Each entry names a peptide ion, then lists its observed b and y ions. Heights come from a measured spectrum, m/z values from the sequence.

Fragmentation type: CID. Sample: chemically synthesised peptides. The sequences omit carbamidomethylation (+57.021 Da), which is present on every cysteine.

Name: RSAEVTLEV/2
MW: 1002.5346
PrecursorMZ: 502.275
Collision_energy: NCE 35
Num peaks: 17
244.140 1 b2
247.129 1 y2
272.148 1 b5²⁺
315.178 1 b3
360.213 9 y3
379.214 3 b7²⁺
443.735 100 b8²⁺
444.220 41 b4
461.261 9 y4
543.289 4 b5
560.329 1 y5
644.336 9 b6
689.372 1 y6
757.420 11 b7
760.409 1 y7
847.441 2 y8
886.463 4 b8

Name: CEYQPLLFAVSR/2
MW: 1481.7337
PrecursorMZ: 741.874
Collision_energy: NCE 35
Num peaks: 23
262.151 7 y2
290.081 16 b2
361.219 4 y3
403.250 1 y7²⁺
432.257 14 y4
451.777 2 y8²⁺
453.144 24 b3
579.325 20 y5
581.202 29 b4
597.338 2 y10²⁺
678.255 3 b5
692.409 8 y6
791.339 3 b6
805.493 3 y7
902.546 100 y8
904.423 14 b7
1030.604 20 y9
1051.492 9 b8
1122.529 3 b9
1193.668 20 y10
1221.597 6 b10
1308.629 1 b11
1322.710 1 y11

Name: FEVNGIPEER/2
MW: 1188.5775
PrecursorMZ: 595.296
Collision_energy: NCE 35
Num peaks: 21
175.119 1 y1
277.118 20 b2
304.162 4 y2
322.174 1 y5²⁺
376.187 7 b3
407.706 1 y7²⁺
433.204 1 y3
457.241 4 y8²⁺
490.230 5 b4
521.762 1 y9²⁺
530.257 100 y4
547.251 2 b5
643.341 21 y5
660.335 25 b6
700.362 13 y6
757.388 1 b7
814.405 22 y7
886.430 1 b8
913.474 23 y8
1015.473 1 b9
1042.516 1 y9

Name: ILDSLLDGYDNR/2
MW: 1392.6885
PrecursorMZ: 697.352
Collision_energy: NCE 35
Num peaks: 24
227.175 6 b2
289.162 13 y2
342.202 7 b3
370.154 1 y6²⁺
404.189 12 y3
429.234 18 b4
483.238 1 y8²⁺
542.318 39 b5
567.252 35 y4
584.267 18 y10²⁺
624.274 43 y5
640.810 12 y11²⁺
655.403 45 b6
739.301 94 y6
770.429 22 b7
827.451 9 b8
852.385 100 y7
965.469 14 y8
990.514 11 b9
1052.501 13 y9
1105.541 11 b10
1167.528 38 y10
1219.584 3 b11
1280.612 2 y11

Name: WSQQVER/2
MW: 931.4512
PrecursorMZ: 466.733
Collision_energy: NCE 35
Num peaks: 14
175.119 27 y1
266.148 1 y4²⁺
274.119 31 b2
304.162 72 y2
330.177 18 y5²⁺
373.693 2 y6²⁺
402.177 11 b3
403.230 47 y3
530.236 9 b4
531.289 60 y4
629.304 9 b5
659.347 100 y5
746.379 52 y6
758.347 8 b6